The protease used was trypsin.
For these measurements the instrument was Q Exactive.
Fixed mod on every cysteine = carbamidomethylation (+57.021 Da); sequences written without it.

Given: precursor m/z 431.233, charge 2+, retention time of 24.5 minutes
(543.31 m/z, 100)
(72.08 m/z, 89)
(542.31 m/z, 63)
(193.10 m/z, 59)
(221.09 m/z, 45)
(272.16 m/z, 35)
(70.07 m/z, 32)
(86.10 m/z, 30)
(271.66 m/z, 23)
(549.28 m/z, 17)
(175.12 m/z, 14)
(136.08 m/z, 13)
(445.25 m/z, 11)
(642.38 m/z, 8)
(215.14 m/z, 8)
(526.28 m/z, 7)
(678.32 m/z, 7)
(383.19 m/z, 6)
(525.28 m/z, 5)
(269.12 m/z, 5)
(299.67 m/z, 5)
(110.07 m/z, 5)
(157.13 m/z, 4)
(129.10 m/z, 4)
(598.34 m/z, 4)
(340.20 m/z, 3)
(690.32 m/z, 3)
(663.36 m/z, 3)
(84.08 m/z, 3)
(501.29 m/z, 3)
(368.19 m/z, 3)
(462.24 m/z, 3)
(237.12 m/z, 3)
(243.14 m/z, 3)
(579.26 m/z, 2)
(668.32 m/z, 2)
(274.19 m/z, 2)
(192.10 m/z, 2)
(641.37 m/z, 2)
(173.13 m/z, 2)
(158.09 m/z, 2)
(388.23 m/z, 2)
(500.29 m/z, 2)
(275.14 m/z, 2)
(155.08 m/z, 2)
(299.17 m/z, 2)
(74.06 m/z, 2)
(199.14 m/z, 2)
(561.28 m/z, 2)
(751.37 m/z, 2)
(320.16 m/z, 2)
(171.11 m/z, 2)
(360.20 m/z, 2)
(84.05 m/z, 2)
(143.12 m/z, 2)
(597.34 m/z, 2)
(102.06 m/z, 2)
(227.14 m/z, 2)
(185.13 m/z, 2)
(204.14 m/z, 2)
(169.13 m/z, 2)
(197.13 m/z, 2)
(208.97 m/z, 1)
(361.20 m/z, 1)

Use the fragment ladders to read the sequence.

A precursor at m/z 431.233 with charge 2+ means a neutral mass of 860.451 Da.

Series: y; read from: C-terminus; start: water plus a proton (19.018):
y1 175.12: +156.10 = R
y2 274.19: +99.07 = V
y3 388.23: +114.04 = N
y4 445.25: +57.02 = G
y5 542.31: +97.06 = P
y6 641.37: +99.06 = V
Delta mass, final y ion to intact peptide (MH+): 220.09 = a gap consistent with G + Y

The b ions, taken from the N-terminus, build up from a proton (1.007):
b2 221.09: +220.08 = a gap consistent with G + Y
b3 320.16: +99.07 = V

Together the steps give <220.08>VPGNVR, with each open stretch written as its mass.

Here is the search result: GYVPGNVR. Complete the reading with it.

220.08 = GY (calculated 220.085)
The whole peptide comes to 860.450 Da, against 860.451 measured.

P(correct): 99%
Labelled peaks: 72.08 immonium V, 542.31 y5, 193.10 a2, 221.09 b2, 70.07 immonium P, 271.66 y5²⁺, 175.12 y1, 136.08 immonium Y, 445.25 y4, 525.28 y5-NH3, 269.12 internal PGN, 368.19 internal VPGN, 274.19 y2, 641.37 y6, 158.09 y1-NH3, 388.23 y3, 155.08 internal PG, 320.16 b3, 169.13 internal VP-CO, 197.13 internal VP